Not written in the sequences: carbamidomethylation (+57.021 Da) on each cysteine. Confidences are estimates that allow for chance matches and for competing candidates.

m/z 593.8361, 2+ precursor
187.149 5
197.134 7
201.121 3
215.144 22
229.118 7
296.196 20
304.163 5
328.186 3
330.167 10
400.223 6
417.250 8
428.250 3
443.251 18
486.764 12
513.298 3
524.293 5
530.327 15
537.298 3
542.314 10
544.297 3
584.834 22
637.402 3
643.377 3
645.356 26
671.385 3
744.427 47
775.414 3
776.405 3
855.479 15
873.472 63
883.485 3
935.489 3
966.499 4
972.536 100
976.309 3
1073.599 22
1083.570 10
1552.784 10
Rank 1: LTVEVDILER (0.99)
Mods: none
Monoisotopic mass: 1185.6605 Da
Intensity explained: 78%
Backbone bonds with an ion: 8 of 9
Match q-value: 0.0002
Precursor neutral mass: 1185.658 Da
Peak identities:
972.536: y8
873.472: y7
744.427: y6
645.356: y5
1073.599: y9
584.834: precursor-H2O++
296.196: b3-H2O
443.251: b4
530.327: y4
486.764: y8++
542.314: b5
330.167: TVE internal
417.250: y3
229.118: VE internal
400.223: y3-NH3
304.163: y2
328.186: VEV internal
513.298: y4-NH3
537.298: y9++

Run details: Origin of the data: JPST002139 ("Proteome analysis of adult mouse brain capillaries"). Sample source (organism): Mus musculus. The study sets up a method to isolate brain capillaries from a single mouse brain for proteomic analysis of the blood-brain barrier. This deposit holds the adult mouse data: brain capillary fractions and whole brain lysates, later compared with neonatal capillary fractions. Protease: trypsin. Tandem mass spectra were obtained on TripleTOF 5600.